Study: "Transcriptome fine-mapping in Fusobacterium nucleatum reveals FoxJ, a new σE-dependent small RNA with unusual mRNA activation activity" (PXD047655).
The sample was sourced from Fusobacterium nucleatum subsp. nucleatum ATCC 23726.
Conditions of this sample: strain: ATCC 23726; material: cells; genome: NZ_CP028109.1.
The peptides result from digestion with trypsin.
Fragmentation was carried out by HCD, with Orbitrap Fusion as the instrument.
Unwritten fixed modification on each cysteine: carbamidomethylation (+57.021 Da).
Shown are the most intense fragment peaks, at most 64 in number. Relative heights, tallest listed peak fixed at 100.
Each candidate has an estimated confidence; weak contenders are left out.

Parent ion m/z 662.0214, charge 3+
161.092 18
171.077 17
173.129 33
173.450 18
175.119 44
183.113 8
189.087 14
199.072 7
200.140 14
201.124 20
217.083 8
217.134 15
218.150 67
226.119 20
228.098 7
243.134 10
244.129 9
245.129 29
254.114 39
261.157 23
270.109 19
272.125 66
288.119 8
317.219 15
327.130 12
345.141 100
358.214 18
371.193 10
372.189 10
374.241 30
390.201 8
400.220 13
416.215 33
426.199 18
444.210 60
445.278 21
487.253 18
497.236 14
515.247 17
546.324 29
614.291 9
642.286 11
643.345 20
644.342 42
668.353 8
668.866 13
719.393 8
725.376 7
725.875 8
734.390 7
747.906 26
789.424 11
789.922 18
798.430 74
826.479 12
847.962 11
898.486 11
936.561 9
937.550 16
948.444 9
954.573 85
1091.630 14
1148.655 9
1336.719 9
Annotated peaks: y_2 +NK = 261.157, y_3 +E = 390.201, y_8 = 954.573, y_9 +H = 1091.630, y_9²⁺ = 546.324, y_10 +G = 1148.655, y_12²⁺ +ST = 668.866, y_13²⁺ +T = 719.393, y_14²⁺ +G = 747.906, y_15²⁺ +T = 798.430, y_16²⁺ +V = 847.962, y_17²⁺ +T = 898.486, b_2 +ST = 189.087, y_2-NH3 = 244.129, y_3-H2O = 372.189, y_8-H2O = 936.561, y_8-NH3 = 937.550, y_15-NH3²⁺ = 789.922, b_2-H2O = 171.077, b_3-H2O = 272.125, b_4-H2O = 371.193, b_16-NH3²⁺ = 789.424, a_2 = 161.092
Proposed peptide: STTVTGTSTGHPVRVIENK [99%]
PTMs: none; Precursor mass error: +1.9 ppm; Bonds covered: 11 of 18; Taxon: Fusobacterium nucleatum